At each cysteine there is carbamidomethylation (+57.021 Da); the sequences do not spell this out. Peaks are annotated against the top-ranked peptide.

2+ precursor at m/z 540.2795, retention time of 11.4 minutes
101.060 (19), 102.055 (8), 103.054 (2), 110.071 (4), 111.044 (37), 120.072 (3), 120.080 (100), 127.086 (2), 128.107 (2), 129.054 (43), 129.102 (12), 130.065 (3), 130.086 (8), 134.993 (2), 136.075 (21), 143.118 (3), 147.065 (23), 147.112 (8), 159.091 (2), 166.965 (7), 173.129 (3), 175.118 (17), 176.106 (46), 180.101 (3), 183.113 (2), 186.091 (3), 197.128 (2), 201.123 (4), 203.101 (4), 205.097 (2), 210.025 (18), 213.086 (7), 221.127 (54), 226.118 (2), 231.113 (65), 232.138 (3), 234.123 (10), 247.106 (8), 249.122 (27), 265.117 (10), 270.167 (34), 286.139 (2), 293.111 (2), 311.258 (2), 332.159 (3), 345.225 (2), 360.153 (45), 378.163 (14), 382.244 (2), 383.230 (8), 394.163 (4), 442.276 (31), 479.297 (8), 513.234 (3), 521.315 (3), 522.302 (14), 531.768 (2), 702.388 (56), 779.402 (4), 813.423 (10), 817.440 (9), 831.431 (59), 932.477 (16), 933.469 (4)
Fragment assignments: y(1) at 175.12, y(2) at 232.14, y(3) at 345.23, y(4) at 442.28, y(5)^2 at 270.17, y(6) at 702.39, y(7) at 831.43, y(8) at 932.48, b(2) at 249.12, b(3) at 378.16, y(5)-NH3 at 522.30, y(7)-H2O at 813.42, b(2)-H2O at 231.11, b(3)-H2O at 360.15, a(2) at 221.13, precursor-NH3^2 at 531.77, EY-CO internal at 265.12, EY internal at 293.11, imm. E at 102.06, imm. F at 120.08, imm. Y at 136.08
Likeliest peptide: FTEYPPLGR, probability 0.99
Mods: none
Error: -0.3 ppm
Bonds covered: 8 of 8
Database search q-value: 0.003
Termini: one end was not made by the enzyme

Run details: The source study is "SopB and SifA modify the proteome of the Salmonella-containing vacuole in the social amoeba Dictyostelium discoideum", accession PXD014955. Species listed for the study: Dictyostelium discoideum and Salmonella enterica subsp. enterica serovar Typhimurium str. 14028S. The sample: fraction: gel slice 5. The enzyme used for digestion was trypsin. Peptides were fragmented with HCD and the spectra were recorded on Q Exactive.